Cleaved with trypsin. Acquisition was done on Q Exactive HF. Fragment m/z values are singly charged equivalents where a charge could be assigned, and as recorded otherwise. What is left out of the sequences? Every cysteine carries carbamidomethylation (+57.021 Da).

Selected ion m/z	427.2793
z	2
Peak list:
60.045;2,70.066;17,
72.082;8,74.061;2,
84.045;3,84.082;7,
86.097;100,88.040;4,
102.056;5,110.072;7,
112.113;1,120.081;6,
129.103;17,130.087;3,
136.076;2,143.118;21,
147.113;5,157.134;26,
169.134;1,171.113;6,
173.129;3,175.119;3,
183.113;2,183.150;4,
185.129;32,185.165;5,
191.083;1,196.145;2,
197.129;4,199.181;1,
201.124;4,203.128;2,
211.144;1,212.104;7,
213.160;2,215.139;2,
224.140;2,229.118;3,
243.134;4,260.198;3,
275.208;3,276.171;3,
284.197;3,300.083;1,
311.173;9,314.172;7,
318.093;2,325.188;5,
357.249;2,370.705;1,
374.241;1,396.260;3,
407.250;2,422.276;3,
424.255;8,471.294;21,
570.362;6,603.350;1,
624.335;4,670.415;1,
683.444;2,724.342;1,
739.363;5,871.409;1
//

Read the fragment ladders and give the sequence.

The precursor at m/z 427.2793 with charge 2+ has a neutral mass of 852.544 Da.

From a start of water plus a proton (19.018), the y ions read from the C-terminal end:
y1 147.113: +128.095 = K
y2 260.198: +113.085 = L/I
y3 374.241: +114.043 = N
y4 471.294: +97.053 = P
y5 570.362: +99.068 = V
y6 683.444: +113.082 = L/I
Beyond the last y ion, up to the whole peptide (MH+): 170.11 = perhaps A + V, or G + L/I (order unknown)

b ladder as read from the N-terminus, with a proton (1.007) as the base:
b2 171.113: +170.106 = perhaps A + V, or G + L/I (order unknown)
b3 284.197: +113.084 = L/I

That gives (170.106 Da)LVPNLK; these steps do not settle the rest. Leu and Ile weigh the same, so both are written L.

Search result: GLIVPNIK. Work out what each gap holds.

170.106 = GL (calculated 170.106)
Total: 852.543 Da calculated, 852.544 Da from the precursor.

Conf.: 99%
Labelled peaks: {"147.113": "y1 +K", "260.198": "y2 +I", "374.241": "y3 +N", "471.294": "y4 +P", "570.362": "y5 +V", "683.444": "y6 +I", "171.113": "b2 +GL", "284.197": "b3 +I", "129.103": "y1-H2O", "130.087": "y1-NH3", "143.118": "a2", "169.134": "VP-CO internal", "185.165": "IV-CO internal", "197.129": "VP internal", "212.104": "PN internal", "213.160": "IV internal", "311.173": "VPN internal", "325.188": "PNI internal", "424.255": "IVPN internal", "70.066": "imm(P)", "72.082": "imm(V)", "84.082": "imm(K-NH3)", "86.097": "imm(L/I)"}